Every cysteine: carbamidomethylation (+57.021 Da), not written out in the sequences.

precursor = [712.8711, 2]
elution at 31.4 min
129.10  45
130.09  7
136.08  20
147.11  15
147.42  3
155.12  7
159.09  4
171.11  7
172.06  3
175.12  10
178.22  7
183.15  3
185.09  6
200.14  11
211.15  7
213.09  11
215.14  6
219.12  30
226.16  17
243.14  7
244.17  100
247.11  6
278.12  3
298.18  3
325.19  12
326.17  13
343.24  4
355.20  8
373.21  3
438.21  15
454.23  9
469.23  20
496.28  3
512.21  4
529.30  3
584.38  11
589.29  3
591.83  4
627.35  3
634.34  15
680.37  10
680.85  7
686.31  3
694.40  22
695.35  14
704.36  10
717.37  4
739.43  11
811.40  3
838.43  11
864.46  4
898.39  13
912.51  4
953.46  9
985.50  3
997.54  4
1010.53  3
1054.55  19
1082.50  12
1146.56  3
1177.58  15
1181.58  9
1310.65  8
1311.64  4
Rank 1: (+42.01)-EAKGEEPDIAVPK (probable, 90%)
Elemental formula: C62H101N15O23
Theoretical neutral mass: 1423.7195 Da
Precursor error: +5.7 ppm
Intensity explained: 44%
Bond coverage: 9 of 12
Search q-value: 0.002
Observed mass: 1423.728 Da
Residues whose order the peaks leave open: P7-D8, I9-A10
Annotation:
129.10 y(1)-H2O+
130.09 y(1)-NH3+
147.11 y(1)+
172.06 b(1)+
226.16 y(2)-H2O+
244.17 y(2)+
326.17 internal-PDI
343.24 y(3)+
496.28 internal-PDIAV
591.83 y(11)++
627.35 y(12)++
686.31 b(6)+
704.36 p-NH3++
739.43 y(7)+
898.39 b(8)+
997.54 y(9)+
1054.55 y(10)+
1082.50 b(10)+
1181.58 b(11)+

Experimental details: The sample: run type: standard; material: synthetic tryptic peptide pool. Instrument: Orbitrap Fusion ETD (fragmentation by HCD). Material: synthetic peptides.